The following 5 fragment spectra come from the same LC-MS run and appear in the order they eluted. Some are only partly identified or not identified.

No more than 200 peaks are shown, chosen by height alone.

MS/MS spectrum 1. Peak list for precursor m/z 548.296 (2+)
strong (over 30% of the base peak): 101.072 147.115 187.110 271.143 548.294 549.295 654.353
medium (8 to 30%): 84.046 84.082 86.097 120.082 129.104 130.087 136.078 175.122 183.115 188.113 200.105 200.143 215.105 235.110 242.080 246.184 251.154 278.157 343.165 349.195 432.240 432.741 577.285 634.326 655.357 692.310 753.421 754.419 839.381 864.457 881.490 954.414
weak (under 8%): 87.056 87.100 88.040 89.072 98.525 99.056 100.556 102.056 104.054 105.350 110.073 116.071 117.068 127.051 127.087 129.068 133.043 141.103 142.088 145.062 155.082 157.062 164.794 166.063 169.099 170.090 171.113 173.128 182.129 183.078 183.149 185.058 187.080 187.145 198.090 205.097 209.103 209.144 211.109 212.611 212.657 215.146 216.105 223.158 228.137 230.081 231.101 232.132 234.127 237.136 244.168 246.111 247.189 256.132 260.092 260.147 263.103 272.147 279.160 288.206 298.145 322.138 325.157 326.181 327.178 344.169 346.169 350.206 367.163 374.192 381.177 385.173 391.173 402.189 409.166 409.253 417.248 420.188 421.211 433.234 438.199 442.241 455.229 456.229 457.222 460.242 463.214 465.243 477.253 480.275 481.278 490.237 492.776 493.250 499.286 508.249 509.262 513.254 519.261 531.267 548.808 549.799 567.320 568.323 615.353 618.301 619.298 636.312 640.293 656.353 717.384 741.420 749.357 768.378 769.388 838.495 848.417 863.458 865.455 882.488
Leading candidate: DVQVSSAYVK (prob. 99%)
Modifications: none | Molecular formula: C48H78N12O17 | Calculated monoisotopic mass: 1094.5608 Da | Backbone bonds with an ion: 7 of 9 | Source protein: Tumor protein D54 (TPD52L2, O43399) | Organism: Homo sapiens | Neutral mass: 1094.577 Da | Order not fixed by the main ion series: D1-V2, S6-A7
Explained peaks:
ion	m/z
immonium Q-NH3	84.046
immonium K-NH3	84.082
a1	88.040
immonium Q	101.072
y1-H2O	129.104
y1-NH3	130.087
immonium Y	136.078
y1	147.115
a2	187.110
a2 iso1	188.113
b2	215.105
internal SSA	246.111
y2	246.184
y2 iso1	247.189
b3-H2O	325.157
b3	343.165
b3 iso1	344.169
y3	409.253
internal SAYV	421.211
y8-H2O^2	432.240
y8-H2O^2 iso1	432.741
parent^2	548.294
y5	567.320
y5 iso1	568.323
y6	654.353
y6 iso1	655.357
y7	753.421
y7 iso1	754.419
y8-NH3	864.457
y8-NH3 iso1	865.455
y8	881.490
y8 iso1	882.488

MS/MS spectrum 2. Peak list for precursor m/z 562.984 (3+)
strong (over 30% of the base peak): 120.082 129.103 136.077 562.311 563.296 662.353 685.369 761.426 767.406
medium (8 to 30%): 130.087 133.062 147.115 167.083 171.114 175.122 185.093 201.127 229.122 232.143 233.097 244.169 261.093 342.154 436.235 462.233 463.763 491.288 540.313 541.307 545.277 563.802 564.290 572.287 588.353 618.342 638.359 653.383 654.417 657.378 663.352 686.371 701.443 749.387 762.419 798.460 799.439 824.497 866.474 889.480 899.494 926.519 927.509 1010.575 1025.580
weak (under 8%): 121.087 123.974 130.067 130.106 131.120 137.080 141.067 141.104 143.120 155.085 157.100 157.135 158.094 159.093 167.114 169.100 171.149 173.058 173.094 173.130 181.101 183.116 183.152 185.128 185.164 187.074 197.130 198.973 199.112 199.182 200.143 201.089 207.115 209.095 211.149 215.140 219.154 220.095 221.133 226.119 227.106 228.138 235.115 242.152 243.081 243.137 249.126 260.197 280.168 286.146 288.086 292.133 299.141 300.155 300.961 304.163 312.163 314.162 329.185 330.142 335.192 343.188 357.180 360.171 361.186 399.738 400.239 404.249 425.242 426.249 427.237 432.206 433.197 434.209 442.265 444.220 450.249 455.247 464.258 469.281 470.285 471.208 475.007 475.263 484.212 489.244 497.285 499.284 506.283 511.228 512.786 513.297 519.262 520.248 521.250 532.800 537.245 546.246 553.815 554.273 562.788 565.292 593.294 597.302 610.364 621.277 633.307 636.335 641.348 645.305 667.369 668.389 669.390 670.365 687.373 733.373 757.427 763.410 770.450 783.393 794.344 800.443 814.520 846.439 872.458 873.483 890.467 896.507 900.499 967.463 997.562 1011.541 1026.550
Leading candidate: RPSSGSLIQVVTTEGR (prob. 99%)
Modifications: none | Molecular formula: C70H123N23O25 | Calculated monoisotopic mass: 1685.9060 Da | Backbone bonds with an ion: 9 of 15 | Source protein: Dihydropteridine reductase (QDPR, P09417) | Organism: Homo sapiens | Neutral mass: 1685.930 Da | Order not fixed by the main ion series: R1-S6, V11-T12
Explained peaks:
ion	m/z
y1-NH3	158.094
y1	175.122
y2	232.143
b7^2	343.188
y3	361.186
b8^2	399.738
b8^2 iso1	400.239
y8-H2O^2	436.235
y4-H2O	444.220
b9-NH3^2	455.247
y4	462.233
b9^2	463.763
b10^2	513.297
y5-H2O	545.277
b6-H2O	554.273
b6	572.287
a7	657.378
y6	662.353
y6 iso1	663.352
b7-H2O	667.369
b7	685.369
b7 iso1	686.371
b7 iso2	687.373
y7	761.426
b8	798.460
y8-NH3	872.458
y8	889.480
b9	926.519
b10	1025.580

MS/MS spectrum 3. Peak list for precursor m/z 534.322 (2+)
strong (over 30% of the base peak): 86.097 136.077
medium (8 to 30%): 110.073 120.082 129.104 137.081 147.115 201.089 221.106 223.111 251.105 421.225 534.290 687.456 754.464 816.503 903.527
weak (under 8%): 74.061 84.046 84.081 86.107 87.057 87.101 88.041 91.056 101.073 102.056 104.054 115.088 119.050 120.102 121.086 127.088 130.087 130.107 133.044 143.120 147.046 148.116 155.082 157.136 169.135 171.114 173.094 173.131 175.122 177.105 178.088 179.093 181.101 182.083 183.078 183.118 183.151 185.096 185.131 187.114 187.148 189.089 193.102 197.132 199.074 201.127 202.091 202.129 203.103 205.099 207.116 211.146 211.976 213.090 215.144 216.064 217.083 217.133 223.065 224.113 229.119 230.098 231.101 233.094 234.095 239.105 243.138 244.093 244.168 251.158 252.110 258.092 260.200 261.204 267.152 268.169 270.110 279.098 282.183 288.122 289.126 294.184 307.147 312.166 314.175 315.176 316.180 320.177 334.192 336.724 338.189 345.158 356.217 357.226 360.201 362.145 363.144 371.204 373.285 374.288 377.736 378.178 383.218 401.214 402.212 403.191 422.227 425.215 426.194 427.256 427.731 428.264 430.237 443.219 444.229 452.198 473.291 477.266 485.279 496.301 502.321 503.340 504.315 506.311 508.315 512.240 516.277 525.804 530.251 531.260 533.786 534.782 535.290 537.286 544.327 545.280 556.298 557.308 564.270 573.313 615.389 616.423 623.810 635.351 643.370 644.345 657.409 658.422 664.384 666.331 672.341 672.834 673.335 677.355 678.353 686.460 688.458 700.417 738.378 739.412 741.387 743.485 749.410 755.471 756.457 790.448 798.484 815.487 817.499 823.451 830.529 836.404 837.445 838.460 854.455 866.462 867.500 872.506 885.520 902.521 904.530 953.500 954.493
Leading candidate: EAIPLALQGR (prob. 75%)
Neutral mass: 1066.629 Da
Explained peaks:
ion	m/z
immonium E-H2O	84.046
immonium L/I	86.097
immonium L/I iso1	87.101
immonium Q	101.073
a1	102.056
a2	173.094
y1	175.122
b2-H2O	183.078
b2	201.089
b2 iso1	202.091
internal AIP	282.183
b3	314.175
b3 iso1	315.176
y3	360.201
y7^2	377.736
y4	473.291
parent-NH3^2	525.804
y5	544.327
y6	657.409
y7	754.464
y7 iso1	755.471

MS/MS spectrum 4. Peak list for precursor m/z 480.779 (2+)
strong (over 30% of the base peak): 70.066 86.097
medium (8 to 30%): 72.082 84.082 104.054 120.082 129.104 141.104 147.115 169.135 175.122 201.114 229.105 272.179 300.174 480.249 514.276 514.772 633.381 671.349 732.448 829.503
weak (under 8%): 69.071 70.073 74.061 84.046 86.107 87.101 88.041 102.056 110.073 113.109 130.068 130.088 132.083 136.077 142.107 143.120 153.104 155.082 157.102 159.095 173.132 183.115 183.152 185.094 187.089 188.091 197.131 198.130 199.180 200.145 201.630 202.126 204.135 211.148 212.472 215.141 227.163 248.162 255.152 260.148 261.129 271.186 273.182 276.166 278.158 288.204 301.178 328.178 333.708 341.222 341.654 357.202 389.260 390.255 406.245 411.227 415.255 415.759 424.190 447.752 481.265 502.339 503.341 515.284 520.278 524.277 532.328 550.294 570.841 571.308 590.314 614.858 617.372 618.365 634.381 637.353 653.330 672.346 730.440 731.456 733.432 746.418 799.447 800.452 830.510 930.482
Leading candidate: MPVTMLIR (prob. 75%)
Neutral mass: 959.543 Da
Explained peaks:
ion	m/z
immonium P	70.066
immonium V	72.082
immonium T	74.061
immonium L/I	86.097
immonium L/I iso1	87.101
immonium M	104.054
internal PV-CO	169.135
y1	175.122
internal PV	197.131
b2	229.105
y2	288.204
a3	300.174
a3 iso1	301.178
b3	328.178
y7-H2O^2	406.245
y7^2	415.255
y7^2 iso1	415.759
y4	532.328
y5	633.381
y5 iso1	634.381
y6	732.448
y7	829.503
y7 iso1	830.510

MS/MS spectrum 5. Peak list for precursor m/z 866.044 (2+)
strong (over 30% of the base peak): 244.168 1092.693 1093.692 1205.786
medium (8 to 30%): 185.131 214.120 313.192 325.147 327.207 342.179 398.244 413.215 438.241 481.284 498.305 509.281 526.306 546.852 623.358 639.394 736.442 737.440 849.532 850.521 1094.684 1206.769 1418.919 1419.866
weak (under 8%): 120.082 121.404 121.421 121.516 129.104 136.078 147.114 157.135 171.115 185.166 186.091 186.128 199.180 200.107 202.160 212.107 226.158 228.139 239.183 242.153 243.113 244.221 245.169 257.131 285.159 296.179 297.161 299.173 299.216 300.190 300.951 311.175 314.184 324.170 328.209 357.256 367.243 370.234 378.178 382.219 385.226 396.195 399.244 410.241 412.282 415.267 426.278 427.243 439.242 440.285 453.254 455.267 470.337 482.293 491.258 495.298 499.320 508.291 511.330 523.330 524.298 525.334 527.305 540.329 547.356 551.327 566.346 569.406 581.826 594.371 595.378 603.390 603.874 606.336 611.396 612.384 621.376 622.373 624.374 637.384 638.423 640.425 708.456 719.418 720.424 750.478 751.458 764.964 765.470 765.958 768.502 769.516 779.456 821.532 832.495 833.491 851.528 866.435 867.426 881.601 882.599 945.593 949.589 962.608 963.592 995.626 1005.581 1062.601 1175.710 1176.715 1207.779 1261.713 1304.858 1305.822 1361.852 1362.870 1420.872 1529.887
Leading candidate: IAQGGVLPNIQAVLLPK (prob. 99%)
Modifications: none | Molecular formula: C80H139N21O21 | Calculated monoisotopic mass: 1730.0454 Da | Backbone bonds with an ion: 14 of 16 | Neutral mass: 1730.073 Da | Order not fixed by the main ion series: I1-A2, Q11-A12
Explained peaks:
ion	m/z
y1-H2O	129.104
y1	147.114
a2	157.135
b2	185.131
internal GGV	214.120
y2-H2O	226.158
internal QGG	243.113
y2	244.168
y2 iso1	245.169
internal QAV	299.173
b3	313.192
internal GGVL	327.207
internal GGVL iso1	328.209
internal QGGV	342.179
y3	357.256
y4	470.337
a6	498.305
b6-H2O	508.291
b6-NH3	509.281
b6	526.306
b6 iso1	527.305
y10^2	546.852
y10^2 iso1	547.356
y5	569.406
y11^2	603.390
a7	611.396
b7-H2O	621.376
b7-NH3	622.373
internal PNIQAV	623.358
b7	639.394
b8-NH3	719.418
b8-NH3 iso1	720.424
b8	736.442
b8 iso1	737.440
y15-NH3^2	765.470
y7	768.502
y8	881.601
y8 iso1	882.599
y9	995.626
y10	1092.693
y10 iso1	1093.692
y11	1205.786
b13	1261.713
y12	1304.858
y13	1361.852
y15-NH3	1529.887

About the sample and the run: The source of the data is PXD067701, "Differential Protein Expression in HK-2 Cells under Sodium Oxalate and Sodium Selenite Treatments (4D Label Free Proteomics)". Sample: Homo sapiens. Sample details: strain: HK-2; material: cells; treatment: sodium oxalate. The enzyme used for digestion was trypsin. The peptide ions were fragmented by HCD; the mass spectrometer was Q Exactive.